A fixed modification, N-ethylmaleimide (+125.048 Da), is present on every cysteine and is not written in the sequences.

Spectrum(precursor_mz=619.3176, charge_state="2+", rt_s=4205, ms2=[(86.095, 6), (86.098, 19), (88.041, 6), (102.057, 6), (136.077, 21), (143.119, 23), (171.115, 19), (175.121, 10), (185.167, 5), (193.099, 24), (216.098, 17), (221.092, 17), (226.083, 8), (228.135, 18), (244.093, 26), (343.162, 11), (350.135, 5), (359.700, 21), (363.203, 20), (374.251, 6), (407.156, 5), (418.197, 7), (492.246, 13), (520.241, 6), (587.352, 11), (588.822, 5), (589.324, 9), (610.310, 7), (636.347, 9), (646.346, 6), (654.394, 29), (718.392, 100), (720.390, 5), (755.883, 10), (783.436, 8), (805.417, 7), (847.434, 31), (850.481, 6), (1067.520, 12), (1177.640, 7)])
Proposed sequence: GLGYEPTVM[+15.9949]VR (confidence 0.99)
Modified residues: oxidation on M9
Molecular formula: C54H88N14O17S
Calculated monoisotopic mass: 1236.6173 Da
Mass error: +2.7 ppm
Intensity explained: 65%
Cleavages seen: 5 of 10
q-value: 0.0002
Neutral mass: 1236.621 Da
Explained peaks: 86.095 -> imm L/I | 102.057 -> imm E | 136.077 -> imm Y | 143.119 -> a2 | 171.115 -> b2 | 175.121 -> y1 | 193.099 -> internal-GY-CO | 221.092 -> internal-GY | 228.135 -> b3 | 350.135 -> internal-GYE | 359.700 -> y6 2+ | 492.246 -> a5 | 520.241 -> b5 | 610.310 -> precursor-H2O 2+ | 654.394 -> y6-CH4SO | 718.392 -> y6 | 783.436 -> y7-CH4SO | 847.434 -> y7 | 1067.520 -> y9

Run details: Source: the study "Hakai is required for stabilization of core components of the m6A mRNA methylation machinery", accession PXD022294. Source species: Drosophila melanogaster. Recorded for this sample: strain: S2R+; material: cells; silac mix: Hakai knockdown (heavy) vs lacZ control knockdown (light), forward. Protease for the digest: trypsin. The peptide ions were fragmented by HCD; the mass spectrometer was Q Exactive Plus.